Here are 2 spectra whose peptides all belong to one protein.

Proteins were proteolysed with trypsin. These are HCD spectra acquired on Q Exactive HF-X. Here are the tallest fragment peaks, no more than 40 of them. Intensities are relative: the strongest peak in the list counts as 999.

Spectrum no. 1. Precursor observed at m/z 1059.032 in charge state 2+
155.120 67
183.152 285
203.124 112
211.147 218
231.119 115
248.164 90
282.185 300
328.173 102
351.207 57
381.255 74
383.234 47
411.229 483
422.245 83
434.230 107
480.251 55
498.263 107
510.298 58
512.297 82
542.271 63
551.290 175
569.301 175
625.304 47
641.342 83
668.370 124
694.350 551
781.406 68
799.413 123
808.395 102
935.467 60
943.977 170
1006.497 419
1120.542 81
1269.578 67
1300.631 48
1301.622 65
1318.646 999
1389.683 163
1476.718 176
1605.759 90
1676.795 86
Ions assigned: internal PI-CO (183.152), a(2) (203.124), internal PI (211.147), b(2) (231.119), y(2) (248.164), internal PIA (282.185), b(3) (328.173), internal PIAE (411.229), y(4) (434.230), internal PIAES (498.263), b(5) (512.297), internal PIAESA (569.301), internal PTNPTN (625.304), b(6) (641.342), y(6) (694.350), b(8)-H2O (781.406), b(8) (799.413), y(7) (808.395), y(18)-NH3^2+ (935.467), y(18)^2+ (943.977), y(9) (1006.497), y(10) (1120.542), y(12)-H2O (1300.631), y(12)-NH3 (1301.622), y(12) (1318.646), y(13) (1389.683), y(14) (1476.718), y(15) (1605.759), y(16) (1676.795)
Rank 1: VMPIAESAPTNPTNPYGETK (prob. 0.99)

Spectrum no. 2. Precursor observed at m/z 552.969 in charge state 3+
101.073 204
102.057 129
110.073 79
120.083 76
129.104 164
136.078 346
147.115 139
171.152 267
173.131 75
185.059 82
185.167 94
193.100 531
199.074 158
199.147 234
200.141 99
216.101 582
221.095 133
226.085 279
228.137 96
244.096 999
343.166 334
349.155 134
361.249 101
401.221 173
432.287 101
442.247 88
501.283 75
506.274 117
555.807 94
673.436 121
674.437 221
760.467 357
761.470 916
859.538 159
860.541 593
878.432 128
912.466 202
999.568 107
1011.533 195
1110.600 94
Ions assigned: Imm-Q (101.073), Imm-H (110.073), y(1)-H2O (129.104), Imm-Y (136.078), y(1) (147.115), a(2) (193.100), b(2) (221.095), b(3) (349.155), y(4) (442.247), y(9)^2+ (506.274), y(10)^2+ (555.807), y(8) (912.466), y(9) (1011.533), y(10) (1110.600)
Rank 1: GYQVVVVDNLQTGHK (prob. 0.99)
Probably co-isolated: NEVSGAIATLK [z=2] - b(2) (244.096), b(3) (343.166), y(3) (361.249), y(4) (432.287), y(7) (673.436), y(8) (760.467), y(9) (859.538)

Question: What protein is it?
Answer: UDP-glucose 4-epimerase (galE, A0AAW8RCQ2, Carnobacterium divergens).

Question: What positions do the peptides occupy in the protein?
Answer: GYQVVVVDNLQTGHK (24-38), VMPIAESAPTNPTNPYGETK (126-145).

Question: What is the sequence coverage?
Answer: Coverage 11% (35/329 residues).